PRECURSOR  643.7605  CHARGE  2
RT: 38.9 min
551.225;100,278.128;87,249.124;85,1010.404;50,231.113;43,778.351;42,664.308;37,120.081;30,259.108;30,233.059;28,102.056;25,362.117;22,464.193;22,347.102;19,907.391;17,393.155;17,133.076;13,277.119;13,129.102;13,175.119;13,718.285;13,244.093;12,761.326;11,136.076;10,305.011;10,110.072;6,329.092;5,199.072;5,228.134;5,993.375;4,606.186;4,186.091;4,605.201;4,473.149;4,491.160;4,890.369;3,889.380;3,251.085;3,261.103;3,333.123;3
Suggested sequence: EFCENLSADCR
How sure: high
Modifications: none | Mass error: -0.2 ppm | Share of listed intensity explained: 87% | Protein: Serine/threonine-protein phosphatase 2A 65 kDa regulatory subunit A alpha isoform (Ppp2r1a, Q76MZ3) | Position in protein: 308-318 | Organism: Mus musculus | Residues the ladder does not order: E1-F2
Interpreted peaks: 551.23 y5 | 278.13 y2 | 249.12 a2 | 1010.40 y9 | 778.35 y7 | 664.31 y6 | 120.08 imm. F | 259.11 b2-H2O | 233.06 CE internal | 102.06 a1 | 362.12 b3-H2O | 464.19 y4 | 347.10 CEN internal | 907.39 y8 | 393.16 y3 | 277.12 b2 | 175.12 y1 | 718.29 b6-H2O | 244.09 EN internal | 761.33 y7-NH3 | 329.09 CEN-H2O internal | 228.13 NL internal | 993.38 y9-NH3 | 606.19 b5-NH3 | 605.20 b5-H2O | 491.16 b4-H2O | 890.37 y8-NH3 | 889.38 y8-H2O | 251.09 FC internal | 261.10 y2-NH3

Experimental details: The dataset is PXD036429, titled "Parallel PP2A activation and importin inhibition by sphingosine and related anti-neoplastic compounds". Organism(s): Mus musculus. Sample conditions: material: recombinant PPP2R1A protein; treatment: 893-diazirine UV crosslinking; dose: 10 µM probe. Digest: trypsin. Which instrument and fragmentation? Q Exactive HF and HCD.